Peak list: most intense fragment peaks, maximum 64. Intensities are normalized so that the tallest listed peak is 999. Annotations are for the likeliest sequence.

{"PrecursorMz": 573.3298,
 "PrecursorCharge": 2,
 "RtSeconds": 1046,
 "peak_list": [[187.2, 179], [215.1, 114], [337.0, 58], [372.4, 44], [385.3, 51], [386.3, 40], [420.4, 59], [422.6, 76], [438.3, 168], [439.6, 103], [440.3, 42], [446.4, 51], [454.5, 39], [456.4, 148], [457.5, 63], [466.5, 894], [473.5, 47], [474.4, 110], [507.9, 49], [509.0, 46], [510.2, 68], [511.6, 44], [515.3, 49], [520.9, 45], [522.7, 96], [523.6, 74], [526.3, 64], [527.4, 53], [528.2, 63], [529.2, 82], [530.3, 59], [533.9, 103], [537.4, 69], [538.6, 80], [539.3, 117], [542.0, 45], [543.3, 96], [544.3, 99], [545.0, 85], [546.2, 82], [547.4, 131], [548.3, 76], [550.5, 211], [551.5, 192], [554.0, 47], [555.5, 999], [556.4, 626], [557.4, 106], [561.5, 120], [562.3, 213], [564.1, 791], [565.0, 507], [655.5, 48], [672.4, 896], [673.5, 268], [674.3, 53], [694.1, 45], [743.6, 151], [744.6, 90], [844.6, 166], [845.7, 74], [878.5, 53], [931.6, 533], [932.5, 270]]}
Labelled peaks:
187.2 a2
215.1 b2
337.0 y6++
385.3 b4-H2O
446.4 a5
456.4 b5-H2O
457.5 b5-H2O 13C
466.5 y9++
474.4 b5
564.1 p-H2O++
655.5 y6-NH3
672.4 y6
673.5 y6 13C
743.6 y7
744.6 y7 13C
844.6 y8
845.7 y8 13C
931.6 y9
932.5 y9 13C
Candidate sequences: {"TLSTAPSVNKK": "near certain"}
Matched intensity: 47%
Order taken from the database: T1-L2, P6-K11

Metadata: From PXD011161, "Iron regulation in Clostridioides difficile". The sample comes from Clostridioides difficile 050-P50-2011. Experimental condition: material: cells (cytoplasmic proteome); genotype: wild type; treatment: low iron; dose: 0.2 µM iron; time: exponential growth phase; medium: Clostridium difficile minimal medium (CDMM). The proteins underwent trypsin digestion. Instrument and fragmentation method: LTQ Orbitrap Elite, CID. Low-resolution MS/MS; allow 0.5 m/z on fragment masses.